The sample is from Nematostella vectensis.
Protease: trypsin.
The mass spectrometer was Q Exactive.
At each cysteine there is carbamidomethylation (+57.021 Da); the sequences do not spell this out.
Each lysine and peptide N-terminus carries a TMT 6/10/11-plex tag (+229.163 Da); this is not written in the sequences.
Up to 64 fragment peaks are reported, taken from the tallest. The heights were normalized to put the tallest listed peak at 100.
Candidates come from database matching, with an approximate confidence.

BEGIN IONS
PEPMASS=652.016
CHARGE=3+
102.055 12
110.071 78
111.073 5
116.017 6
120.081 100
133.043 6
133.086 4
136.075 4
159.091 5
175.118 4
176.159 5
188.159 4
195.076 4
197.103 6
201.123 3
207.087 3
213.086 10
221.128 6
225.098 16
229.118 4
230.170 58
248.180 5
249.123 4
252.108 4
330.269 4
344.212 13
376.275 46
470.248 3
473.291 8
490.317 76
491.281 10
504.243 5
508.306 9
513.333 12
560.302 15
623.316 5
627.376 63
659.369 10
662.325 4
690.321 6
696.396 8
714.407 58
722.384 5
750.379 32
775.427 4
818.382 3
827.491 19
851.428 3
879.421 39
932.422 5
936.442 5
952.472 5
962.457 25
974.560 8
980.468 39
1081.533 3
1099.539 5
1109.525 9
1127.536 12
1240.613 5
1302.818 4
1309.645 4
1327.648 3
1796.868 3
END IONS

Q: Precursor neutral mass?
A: Result 1953.026 Da; calc: (m/z − 1.00728) × 3.

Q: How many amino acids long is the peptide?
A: It has 12 residues.

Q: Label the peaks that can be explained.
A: 376.275 -> y1 +K | 490.317 -> y2 +N | 627.376 -> y3 +H | 714.407 -> y4 +S | 827.491 -> y5 +L | 974.560 -> y6 +F | 344.212 -> b1 +N | 491.281 -> b2 +F | 750.379 -> b4 +CV | 879.421 -> b5 +E | 980.468 -> b6 +T | 1127.536 -> b7 +F | 1240.613 -> b8 +L | 1327.648 -> b9 +S | 473.291 -> y2-NH3 | 696.396 -> y4-H2O | 962.457 -> b6-H2O | 1109.525 -> b7-H2O | 1309.645 -> b9-H2O | 623.316 -> a3 | 722.384 -> a4 | 851.428 -> a5 | 952.472 -> a6 | 1099.539 -> a7 | 197.103 -> internal-SH-CO | 201.123 -> internal-LS | 207.087 -> internal-SH-H2O | 221.128 -> internal-TF-CO | 225.098 -> internal-SH | 229.118 -> internal-VE | 249.123 -> internal-TF | 252.108 -> internal-HN | 102.055 -> imm(E) | 110.071 -> imm(H) | 120.081 -> imm(F) | 133.043 -> imm(C(cam)) | 230.170 -> intact tag | 111.073 -> imm(H) isotope

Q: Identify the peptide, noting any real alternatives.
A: NFCVETFLSHNK, probability 0.99

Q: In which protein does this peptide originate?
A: FCH and double SH3 domains protein 2 (NEMVEDRAFT_v1g244097, A7SBA8), residues 333 to 344.

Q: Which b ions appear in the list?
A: b1, b2, b4, b5, b6, b7, b8 and b9.

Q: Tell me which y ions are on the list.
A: y1, y2, y3, y4, y5 and y6.